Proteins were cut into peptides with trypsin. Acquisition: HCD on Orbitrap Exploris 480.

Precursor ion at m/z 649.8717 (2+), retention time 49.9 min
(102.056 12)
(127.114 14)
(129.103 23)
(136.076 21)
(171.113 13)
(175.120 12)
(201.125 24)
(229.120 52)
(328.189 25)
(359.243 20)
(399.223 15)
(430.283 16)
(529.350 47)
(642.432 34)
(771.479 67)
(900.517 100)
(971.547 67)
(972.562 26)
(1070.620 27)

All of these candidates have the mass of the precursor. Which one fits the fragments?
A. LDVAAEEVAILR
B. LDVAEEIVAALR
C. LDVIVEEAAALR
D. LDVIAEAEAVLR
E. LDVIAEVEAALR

B: LDVAEEIVAALR. b and y ions matched in the spectrum: 7 for A, 12 for B, 7 for C, 5 for D and 7 for E.

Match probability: 99%
Fragment matches: 102.06 = immonium E, 171.11 = internal VA, 175.12 = y1, 201.13 = a2, 229.12 = b2, 328.19 = b3, 359.24 = y3, 399.22 = b4, 430.28 = y4, 529.35 = y5, 642.43 = y6, 771.48 = y7, 900.52 = y8, 971.55 = y9, 1070.62 = y10